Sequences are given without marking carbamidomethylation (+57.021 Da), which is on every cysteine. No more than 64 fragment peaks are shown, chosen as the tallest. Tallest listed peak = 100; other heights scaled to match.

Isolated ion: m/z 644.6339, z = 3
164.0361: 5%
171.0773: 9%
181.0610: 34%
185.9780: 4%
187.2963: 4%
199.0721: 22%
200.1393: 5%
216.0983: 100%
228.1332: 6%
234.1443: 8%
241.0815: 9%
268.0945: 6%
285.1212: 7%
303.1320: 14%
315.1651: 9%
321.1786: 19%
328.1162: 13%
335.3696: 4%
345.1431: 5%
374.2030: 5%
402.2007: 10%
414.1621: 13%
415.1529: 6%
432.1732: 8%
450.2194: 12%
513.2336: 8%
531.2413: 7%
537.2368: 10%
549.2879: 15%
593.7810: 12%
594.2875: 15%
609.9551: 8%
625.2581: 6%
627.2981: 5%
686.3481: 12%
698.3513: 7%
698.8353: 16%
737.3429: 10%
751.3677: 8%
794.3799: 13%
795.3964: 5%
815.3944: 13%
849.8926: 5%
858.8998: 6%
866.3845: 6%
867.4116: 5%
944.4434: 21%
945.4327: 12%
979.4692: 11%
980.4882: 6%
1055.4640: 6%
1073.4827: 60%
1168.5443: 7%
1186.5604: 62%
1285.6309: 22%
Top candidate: SQESSQVIEEEHVESSK
Certainty: 0.99
PTMs: none
Elemental formula: C78H126N22O35
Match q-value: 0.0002
Neutral mass: 1930.880 Da
Order not fixed by the main ion series: S1-Q2, S5-Q6, S16-K17
Assigned peaks:
164.0361: 5% "?"
171.0773: 9% "?"
181.0610: 34% "?"
185.9780: 4% "?"
187.2963: 4% "?"
199.0721: 22% "b2-NH3"
200.1393: 5% "int. QV-CO"
216.0983: 100% "b2"
228.1332: 6% "int. QV"
234.1443: 8% "y2"
241.0815: 9% "?"
268.0945: 6% "?"
285.1212: 7% "int. SSQ-H2O"
303.1320: 14% "int. SSQ"
315.1651: 9% "int. SQV"
321.1786: 19% "y3"
328.1162: 13% "b3-NH3"
335.3696: 4% "?"
345.1431: 5% "b3"
374.2030: 5% "?"
402.2007: 10% "int. SSQV"
414.1621: 13% "b4-H2O"
415.1529: 6% "b4-NH3"
432.1732: 8% "b4"
450.2194: 12% "y4"
513.2336: 8% "?"
531.2413: 7% "?"
537.2368: 10% "y9^2"
549.2879: 15% "y5"
593.7810: 12% "y10^2"
594.2875: 15% "y10^2 M+1"
609.9551: 8% "?"
625.2581: 6% "?"
627.2981: 5% "?"
686.3481: 12% "y6"
698.3513: 7% "y12-H2O^2"
698.8353: 16% "y12-NH3^2"
737.3429: 10% "?"
751.3677: 8% "?"
794.3799: 13% "y14^2"
795.3964: 5% "?"
815.3944: 13% "y7"
849.8926: 5% "b15^2"
858.8998: 6% "y15^2"
866.3845: 6% "?"
867.4116: 5% "?"
944.4434: 21% "y8"
945.4327: 12% "?"
979.4692: 11% "?"
980.4882: 6% "?"
1055.4640: 6% "y9-H2O"
1073.4827: 60% "y9"
1168.5443: 7% "y10-H2O"
1186.5604: 62% "y10"
1285.6309: 22% "y11"

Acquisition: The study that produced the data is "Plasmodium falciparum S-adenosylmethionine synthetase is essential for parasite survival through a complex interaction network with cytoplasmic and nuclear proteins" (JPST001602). Enzyme: trypsin. Fragmentation method: HCD.